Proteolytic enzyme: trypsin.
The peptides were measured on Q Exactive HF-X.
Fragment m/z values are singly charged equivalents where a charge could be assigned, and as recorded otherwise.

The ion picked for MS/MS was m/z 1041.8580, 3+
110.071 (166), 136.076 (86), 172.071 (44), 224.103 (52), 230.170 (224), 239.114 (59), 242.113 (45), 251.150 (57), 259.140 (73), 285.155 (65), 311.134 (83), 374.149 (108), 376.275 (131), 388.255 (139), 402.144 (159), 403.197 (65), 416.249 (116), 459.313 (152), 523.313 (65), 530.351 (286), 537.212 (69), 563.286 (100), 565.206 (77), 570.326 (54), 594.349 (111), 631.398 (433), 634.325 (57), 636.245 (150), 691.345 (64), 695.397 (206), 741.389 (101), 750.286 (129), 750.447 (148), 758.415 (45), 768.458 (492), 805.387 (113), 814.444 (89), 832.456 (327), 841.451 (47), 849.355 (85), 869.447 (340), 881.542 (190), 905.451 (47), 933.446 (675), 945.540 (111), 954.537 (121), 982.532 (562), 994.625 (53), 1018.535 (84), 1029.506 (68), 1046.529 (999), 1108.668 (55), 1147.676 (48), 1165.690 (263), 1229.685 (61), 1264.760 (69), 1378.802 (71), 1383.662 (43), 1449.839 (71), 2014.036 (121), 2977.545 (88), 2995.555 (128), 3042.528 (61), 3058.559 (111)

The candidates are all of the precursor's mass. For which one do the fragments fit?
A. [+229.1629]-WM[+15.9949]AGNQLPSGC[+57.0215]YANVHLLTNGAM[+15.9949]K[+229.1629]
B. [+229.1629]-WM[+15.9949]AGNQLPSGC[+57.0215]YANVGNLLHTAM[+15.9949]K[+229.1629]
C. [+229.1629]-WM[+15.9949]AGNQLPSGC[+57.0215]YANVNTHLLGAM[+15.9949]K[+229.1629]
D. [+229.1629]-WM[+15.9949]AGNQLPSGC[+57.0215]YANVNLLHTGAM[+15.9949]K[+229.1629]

[+229.1629]-WM[+15.9949]AGNQLPSGC[+57.0215]YANVGNLLHTAM[+15.9949]K[+229.1629], choice B. Match counts for b and y ions: 11 for A, 14 for B, 11 for C and 11 for D.

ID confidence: 99%
Assignments:
110.071,Imm-H
136.076,Imm-Y
224.103,PSG-H2O internal
230.170,tag ion
242.113,PSG internal
285.155,ANV internal
376.275,y1+
388.255,a1+
402.144,PSGC[+57.0215] internal
416.249,b1+
459.313,y2-CH4SO+
523.313,y2+
530.351,y3-CH4SO+
563.286,b2+
565.206,PSGC[+57.0215]Y internal
570.326,b3-CH4SO+
594.349,y3+
631.398,y4-CH4SO+
634.325,b3+
636.245,PSGC[+57.0215]YA internal
691.345,b4+
695.397,y4+
741.389,b5-CH4SO+
768.458,y5-CH4SO+
805.387,b5+
814.444,y5-H2O+
832.456,y5+
869.447,b6-CH4SO+
881.542,y6-CH4SO+
905.451,a6+
933.446,b6+
945.540,y6+
982.532,b7-CH4SO+
994.625,y7-CH4SO+
1018.535,a7+
1029.506,b7-NH3+
1046.529,b7+
1108.668,y8-CH4SO+
1165.690,y9-CH4SO+
1229.685,y9+
1264.760,y10-CH4SO+
1378.802,y11-CH4SO+
1383.662,b11-CH4SO+
1449.839,y12-CH4SO+
2014.036,y17-CH4SO+